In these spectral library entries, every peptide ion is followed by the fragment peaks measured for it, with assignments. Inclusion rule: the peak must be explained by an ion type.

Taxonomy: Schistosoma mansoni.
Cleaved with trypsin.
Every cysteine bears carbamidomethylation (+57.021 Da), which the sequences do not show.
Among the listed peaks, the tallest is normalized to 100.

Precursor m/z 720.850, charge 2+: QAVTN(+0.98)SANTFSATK
pic 101.07 / 33 = a1
pic 120.08 / 45 = imm. F
pic 129.10 / 100 = y1-H2O
pic 130.09 / 40 = y1-NH3
pic 147.11 / 69 = y1
pic 182.09 / 54 = b2-H2O
pic 183.08 / 25 = b2-NH3
pic 200.10 / 55 = b2
pic 230.15 / 14 = y2-H2O
pic 248.16 / 28 = y2
pic 281.16 / 16 = b3-H2O
pic 282.14 / 24 = b3-NH3
pic 299.17 / 38 = b3
pic 319.20 / 15 = y3
pic 406.23 / 35 = y4
pic 497.24 / 16 = b5-H2O
pic 553.30 / 21 = y5
pic 654.35 / 15 = y6
pic 839.43 / 23 = y8
pic 926.45 / 35 = y9
pic 1041.48 / 35 = y10
pic 1142.54 / 20 = y11
ID confidence: very high, 99%

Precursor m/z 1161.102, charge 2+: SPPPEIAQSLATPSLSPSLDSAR
pic 175.12 / 28 = y1
pic 185.09 / 25 = b2
pic 195.11 / 9 = PP internal
pic 201.12 / 10 = SL internal
pic 216.10 / 8 = QS internal
pic 227.10 / 12 = PE internal
pic 264.13 / 11 = b3-H2O
pic 282.15 / 10 = b3
pic 324.15 / 22 = PPE internal
pic 333.19 / 37 = y3
pic 340.19 / 10 = PEI internal
pic 421.21 / 12 = PPPE internal
pic 437.24 / 29 = PPEI internal
pic 508.27 / 13 = PPEIA internal
pic 603.31 / 6 = b6-H2O
pic 621.31 / 10 = b6
pic 728.36 / 10 = y7-NH3
pic 745.38 / 22 = y7
pic 832.41 / 18 = y8
pic 1032.54 / 6 = y10
pic 1129.58 / 100 = y11
pic 1230.62 / 31 = y12
pic 1301.66 / 30 = y13
pic 1414.73 / 13 = y14
pic 1501.79 / 30 = y15
pic 1612.81 / 5 = y16-NH3
pic 1629.83 / 14 = y16
pic 1630.85 / 16 = y16 M+1
pic 1700.87 / 56 = y17
pic 1813.96 / 5 = y18
pic 1814.95 / 7 = y18 M+1
pic 2040.04 / 39 = y20
pic 2137.10 / 41 = y21
ID confidence: very high, 99%

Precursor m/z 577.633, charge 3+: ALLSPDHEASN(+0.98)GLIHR
pic 157.13 / 93 = a2
pic 173.13 / 21 = LS-CO internal
pic 175.12 / 50 = y1
pic 185.09 / 7 = SP internal
pic 185.13 / 45 = b2
pic 201.12 / 16 = LS internal
pic 213.09 / 8 = PD internal
pic 239.11 / 8 = HE-CO internal
pic 253.09 / 13 = DH internal
pic 267.11 / 17 = HE internal
pic 295.15 / 9 = y2-NH3
pic 312.18 / 20 = y2
pic 350.14 / 15 = PDH internal
pic 382.13 / 6 = DHE internal
pic 425.26 / 13 = y3
pic 479.19 / 14 = PDHE internal
pic 595.37 / 100 = y5
pic 637.25 / 9 = PDHEAS internal
pic 710.40 / 39 = y6
pic 797.43 / 50 = y7
pic 868.46 / 85 = y8
pic 979.49 / 11 = y9-H2O
pic 997.51 / 67 = y9
pic 1116.55 / 8 = y10-H2O
pic 1134.56 / 86 = y10
pic 1231.57 / 6 = y11-H2O
pic 1346.64 / 41 = y12
pic 1415.65 / 7 = y13-H2O
pic 1433.67 / 40 = y13
ID confidence: very high, 99%

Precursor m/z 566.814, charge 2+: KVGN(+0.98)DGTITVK
pic 84.08 / 94 = imm. K-NH3
pic 86.10 / 55 = imm. L/I
pic 101.11 / 7 = a1
pic 129.10 / 100 = y1-H2O
pic 130.09 / 21 = y1-NH3
pic 147.11 / 33 = y1
pic 228.17 / 4 = b2
pic 246.18 / 6 = y2
pic 347.23 / 9 = y3
pic 400.22 / 3 = b4
pic 618.38 / 4 = y6
pic 673.31 / 6 = b7
pic 733.41 / 7 = y7
pic 869.43 / 4 = b9-H2O
pic 887.44 / 4 = b9
pic 905.46 / 13 = y9
pic 1004.53 / 3 = y10
ID confidence: very high, 98%

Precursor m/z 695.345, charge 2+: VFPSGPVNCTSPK
pic 120.08 / 97 = imm. F
pic 127.09 / 6 = GP-CO internal
pic 129.10 / 31 = y1-H2O
pic 130.09 / 9 = y1-NH3
pic 133.04 / 4 = imm. C(cam)
pic 147.11 / 19 = y1
pic 155.08 / 10 = GP internal
pic 157.10 / 35 = PS-CO internal
pic 167.08 / 8 = PS-H2O internal
pic 169.13 / 12 = PV-CO internal
pic 185.09 / 31 = PS internal
pic 197.13 / 11 = PV internal
pic 219.15 / 61 = a2
pic 224.10 / 22 = PSG-H2O internal
pic 226.15 / 13 = y2-H2O
pic 242.11 / 15 = PSG internal
pic 244.16 / 46 = y2
pic 247.14 / 12 = b2
pic 275.08 / 8 = NC internal
pic 311.17 / 9 = PVN internal
pic 313.19 / 7 = y3-H2O
pic 331.20 / 18 = y3
pic 341.18 / 4 = SGPV internal
pic 432.24 / 10 = y4
pic 438.24 / 8 = PSGPV internal
pic 552.28 / 7 = PSGPVN internal
pic 592.28 / 21 = y5
pic 689.29 / 4 = y6-NH3
pic 706.32 / 51 = y6
pic 805.39 / 10 = y7
pic 902.44 / 69 = y8
pic 942.44 / 4 = y9-NH3
pic 959.46 / 90 = y9
pic 1028.48 / 8 = y10-H2O
pic 1046.49 / 100 = y10
pic 1143.55 / 92 = y11
ID confidence: very high, 99%